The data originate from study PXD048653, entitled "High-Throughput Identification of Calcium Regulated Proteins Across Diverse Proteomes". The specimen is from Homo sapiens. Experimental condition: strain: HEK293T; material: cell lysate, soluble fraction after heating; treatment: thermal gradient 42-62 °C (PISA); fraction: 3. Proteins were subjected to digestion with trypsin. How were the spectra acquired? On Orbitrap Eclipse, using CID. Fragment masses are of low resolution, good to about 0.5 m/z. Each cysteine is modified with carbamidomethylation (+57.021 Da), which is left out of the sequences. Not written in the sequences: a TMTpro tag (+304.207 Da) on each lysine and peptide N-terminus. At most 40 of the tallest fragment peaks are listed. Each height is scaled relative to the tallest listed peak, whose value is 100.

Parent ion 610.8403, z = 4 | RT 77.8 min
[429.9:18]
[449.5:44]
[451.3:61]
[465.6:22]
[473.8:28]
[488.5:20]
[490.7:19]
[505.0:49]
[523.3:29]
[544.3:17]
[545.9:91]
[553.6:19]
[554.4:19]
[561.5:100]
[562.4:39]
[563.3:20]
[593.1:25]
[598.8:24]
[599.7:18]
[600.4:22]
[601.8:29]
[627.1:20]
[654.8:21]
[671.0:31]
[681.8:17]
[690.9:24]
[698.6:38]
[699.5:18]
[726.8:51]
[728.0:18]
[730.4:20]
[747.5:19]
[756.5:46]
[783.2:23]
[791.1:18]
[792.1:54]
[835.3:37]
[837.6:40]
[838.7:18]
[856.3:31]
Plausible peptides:
#1 GLSPAQADSQFLENAKR, 90%
Formula: C94[13C]14H176N26[15N]4O33
Calculated mass: 2439.3367 Da
Share of listed intensity explained: 17%
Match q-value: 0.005
From protein: Band 4.1-like protein 2 (EPB41L2, O43491)
Taxon: Homo sapiens
Measured neutral mass: 2439.332 Da
Order not shown by the fragments: G1-A5, D8-R17
Ion assignments: {"y10(2+)": 756.5, "y10(3+)": 505.0, "y11(2+) +A": 792.1, "y12(2+) +Q": 856.3, "b5": 730.4, "b3-H2O": 544.3}